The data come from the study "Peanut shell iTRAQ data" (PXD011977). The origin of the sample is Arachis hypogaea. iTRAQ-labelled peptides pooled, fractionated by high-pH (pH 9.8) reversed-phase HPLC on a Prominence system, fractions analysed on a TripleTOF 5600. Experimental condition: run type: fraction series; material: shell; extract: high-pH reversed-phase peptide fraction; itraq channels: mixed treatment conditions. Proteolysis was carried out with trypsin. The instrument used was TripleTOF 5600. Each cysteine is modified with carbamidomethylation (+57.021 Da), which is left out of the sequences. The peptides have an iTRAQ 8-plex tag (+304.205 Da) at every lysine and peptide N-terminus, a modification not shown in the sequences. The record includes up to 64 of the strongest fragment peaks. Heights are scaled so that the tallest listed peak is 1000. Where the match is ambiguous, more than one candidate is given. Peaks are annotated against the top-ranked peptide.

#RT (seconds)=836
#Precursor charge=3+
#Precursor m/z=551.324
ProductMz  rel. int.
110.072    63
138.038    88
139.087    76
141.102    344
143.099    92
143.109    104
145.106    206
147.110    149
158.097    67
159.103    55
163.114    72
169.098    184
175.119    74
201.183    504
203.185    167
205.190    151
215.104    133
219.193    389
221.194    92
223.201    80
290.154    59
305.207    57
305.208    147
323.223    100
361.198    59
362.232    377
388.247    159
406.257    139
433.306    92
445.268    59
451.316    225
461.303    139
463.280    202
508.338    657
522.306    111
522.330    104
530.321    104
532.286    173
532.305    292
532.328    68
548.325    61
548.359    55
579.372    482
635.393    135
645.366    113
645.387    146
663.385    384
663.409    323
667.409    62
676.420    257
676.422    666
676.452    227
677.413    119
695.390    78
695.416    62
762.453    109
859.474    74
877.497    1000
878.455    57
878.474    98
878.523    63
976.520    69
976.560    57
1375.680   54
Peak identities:
877.497 → b6
676.422 → y4
508.338 → y2
579.372 → y3
141.102 → internal PA-CO
663.409 → b4
532.305 → b3-H2O
451.316 → y1
463.280 → b2
169.098 → internal PA
388.247 → y5++
305.208 → tag ion
645.387 → b4-H2O
406.257 → b1
635.393 → a4
215.104 → internal VD
762.453 → b5
433.306 → y1-H2O
859.474 → b6-H2O
445.268 → b2-H2O
976.560 → b7
Likeliest peptide: TGSIVDVPAGK [0.99]
Chemical formula: C59[13C]14H126N18[15N]2O22